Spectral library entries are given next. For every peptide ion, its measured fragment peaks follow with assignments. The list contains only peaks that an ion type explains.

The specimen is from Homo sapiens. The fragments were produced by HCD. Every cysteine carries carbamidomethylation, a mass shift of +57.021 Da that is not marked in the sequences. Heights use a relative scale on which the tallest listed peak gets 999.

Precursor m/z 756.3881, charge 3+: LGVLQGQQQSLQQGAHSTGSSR
101.0715 96 imm(Q)
110.0720 199 imm(H)
171.1133 117 b2
175.1196 107 y1
257.1243 75 int QGA
270.1817 826 b3
355.2708 214 a4
383.2658 103 b4
406.2059 84 y4
507.2531 199 y5
511.3271 76 b5
594.2855 239 y6
658.3212 118 y13 2+
713.8423 253 y14-NH3 2+
722.3494 103 y14 2+
731.3442 281 y7
777.8721 110 y15-NH3 2+
841.9009 112 y16-NH3 2+
859.4066 193 y9
870.4129 186 y17-NH3 2+
878.9202 999 y17 2+
934.4427 387 y18-NH3 2+
942.9519 96 y18 2+
987.4598 235 y10
999.4877 93 y19 2+
1098.4923 90 y11-NH3
Reliability: 99%

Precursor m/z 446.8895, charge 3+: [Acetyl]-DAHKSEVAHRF
110.0708 397 imm(H)
120.0803 98 imm(F)
130.0499 67 a1
201.0860 89 a2
209.1028 63 int AH
211.0705 337 b2-H2O
230.1259 186 y3 2+
265.6445 196 y4 2+
266.1609 148 int HK
315.1783 104 y5 2+
322.1864 66 y2
346.6516 51 b6-H2O 2+
348.1307 37 b3-H2O
355.6591 52 b6 2+
366.1389 51 b3
370.6928 36 y6-H2O 2+
370.8634 164 y9 3+
394.5417 132 y10 3+
396.1851 31 b7-H2O 2+
405.1907 32 b7 2+
423.2146 68 y7 2+
440.8846 829 parent-H2O 3+
459.2447 517 y3
476.2197 40 b4-H2O
487.2630 249 y8 2+
494.2369 42 b4
513.2605 34 y4-NH3
530.2816 861 y4
546.7865 92 y9-H2O 2+
547.2795 41 y9-NH3 2+
555.7910 999 y9 2+
563.2529 48 b5-H2O
587.2944 35 b10 2+
591.3084 43 y10 2+
629.3503 217 y5
692.2979 148 b6-H2O
710.3069 85 b6
758.3892 68 y6
845.4241 403 y7
973.5151 90 y8
Reliability: 99%